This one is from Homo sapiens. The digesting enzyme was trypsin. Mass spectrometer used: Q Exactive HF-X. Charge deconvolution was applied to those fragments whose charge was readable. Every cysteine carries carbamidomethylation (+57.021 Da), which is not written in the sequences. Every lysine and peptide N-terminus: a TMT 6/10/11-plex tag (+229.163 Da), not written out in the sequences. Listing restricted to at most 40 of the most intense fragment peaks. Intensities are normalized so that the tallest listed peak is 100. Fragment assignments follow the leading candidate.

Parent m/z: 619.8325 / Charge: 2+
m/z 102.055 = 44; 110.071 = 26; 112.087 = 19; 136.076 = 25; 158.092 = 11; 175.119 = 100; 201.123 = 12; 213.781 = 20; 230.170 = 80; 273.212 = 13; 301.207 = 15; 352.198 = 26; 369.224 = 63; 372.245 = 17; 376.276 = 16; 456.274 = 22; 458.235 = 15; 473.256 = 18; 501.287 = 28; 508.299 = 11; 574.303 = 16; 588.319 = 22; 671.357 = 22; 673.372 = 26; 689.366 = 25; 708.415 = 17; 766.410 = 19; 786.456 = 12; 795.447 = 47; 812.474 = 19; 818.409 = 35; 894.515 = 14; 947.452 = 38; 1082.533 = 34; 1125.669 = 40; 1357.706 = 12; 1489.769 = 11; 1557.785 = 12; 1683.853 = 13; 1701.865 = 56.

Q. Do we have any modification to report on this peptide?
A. Negative.

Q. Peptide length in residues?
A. 9 amino acid residues.

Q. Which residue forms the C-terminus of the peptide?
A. R = arginine.

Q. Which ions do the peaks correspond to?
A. y1 +R 175.119 | y6 766.410 | b3 +GAD 473.256 | b4 +T 574.303 | b5 +V 673.372 | b6 +I 786.456 | y1-17 158.092 | imm(R-17) 112.087 | imm(Y) 136.076 | whole tag 230.170

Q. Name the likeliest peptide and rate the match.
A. GADTVIYDR
Probability correct: 0.98